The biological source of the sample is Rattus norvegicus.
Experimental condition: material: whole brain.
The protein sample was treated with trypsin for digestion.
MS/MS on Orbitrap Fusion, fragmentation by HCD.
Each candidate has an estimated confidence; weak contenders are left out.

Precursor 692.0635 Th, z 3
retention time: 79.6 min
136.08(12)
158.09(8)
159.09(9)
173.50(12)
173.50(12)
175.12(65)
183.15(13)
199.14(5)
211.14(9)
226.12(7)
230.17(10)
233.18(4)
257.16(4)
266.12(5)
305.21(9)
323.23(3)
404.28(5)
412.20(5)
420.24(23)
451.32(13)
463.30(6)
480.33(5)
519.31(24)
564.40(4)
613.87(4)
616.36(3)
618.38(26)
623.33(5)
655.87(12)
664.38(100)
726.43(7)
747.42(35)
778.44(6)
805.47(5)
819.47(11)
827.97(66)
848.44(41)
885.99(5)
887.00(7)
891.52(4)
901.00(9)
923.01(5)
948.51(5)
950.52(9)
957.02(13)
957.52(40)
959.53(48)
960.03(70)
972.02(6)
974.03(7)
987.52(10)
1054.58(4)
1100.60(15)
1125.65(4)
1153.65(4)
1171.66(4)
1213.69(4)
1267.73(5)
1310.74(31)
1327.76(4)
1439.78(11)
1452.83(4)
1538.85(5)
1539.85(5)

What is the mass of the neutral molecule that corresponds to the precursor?
It is 2073.169 Da, since (m/z − 1.00728) × 3 gives that value.

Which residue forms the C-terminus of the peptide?
Arginine (R).

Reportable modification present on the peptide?
Yes. On the peptide: a TMTpro tag on the N-terminus.

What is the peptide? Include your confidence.
[TMTpro]-DVVEPLLRPQWYVR, 0.99

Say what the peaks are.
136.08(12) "imm(Y)"
158.09(8) "y1-NH3"
159.09(9) "imm(W)"
173.50(12) "unassigned"
173.50(12) "unassigned"
175.12(65) "y1"
183.15(13) "internal PL-CO"
199.14(5) "internal VV"
211.14(9) "internal PL"
226.12(7) "internal PQ"
230.17(10) "unassigned"
233.18(4) "unassigned"
257.16(4) "y2-NH3"
266.12(5) "unassigned"
305.21(9) "whole tag"
323.23(3) "unassigned"
404.28(5) "unassigned"
412.20(5) "internal PQW"
420.24(23) "b1"
451.32(13) "unassigned"
463.30(6) "unassigned"
480.33(5) "internal PLLR"
519.31(24) "b2"
564.40(4) "unassigned"
613.87(4) "b8++"
616.36(3) "unassigned"
618.38(26) "b3"
623.33(5) "y4"
655.87(12) "y10-NH3++"
664.38(100) "y10++"
726.43(7) "b10++"
747.42(35) "b4"
778.44(6) "y12++"
805.47(5) "unassigned"
819.47(11) "b11++"
827.97(66) "y13++"
848.44(41) "y6"
885.99(5) "unassigned"
887.00(7) "unassigned"
891.52(4) "unassigned"
901.00(9) "b12++"
923.01(5) "unassigned"
948.51(5) "unassigned"
950.52(9) "unassigned"
957.02(13) "unassigned"
957.52(40) "unassigned"
959.53(48) "unassigned"
960.03(70) "unassigned"
972.02(6) "unassigned"
974.03(7) "unassigned"
987.52(10) "y7-NH3"
1054.58(4) "unassigned"
1100.60(15) "y8-NH3"
1125.65(4) "unassigned"
1153.65(4) "unassigned"
1171.66(4) "unassigned"
1213.69(4) "y9-NH3"
1267.73(5) "unassigned"
1310.74(31) "y10-NH3"
1327.76(4) "y10"
1439.78(11) "y11-NH3"
1452.83(4) "unassigned"
1538.85(5) "y12-NH3"
1539.85(5) "y12-NH3 isotope"

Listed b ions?
b1, b2, b3, b4, b8, b10, b11 and b12.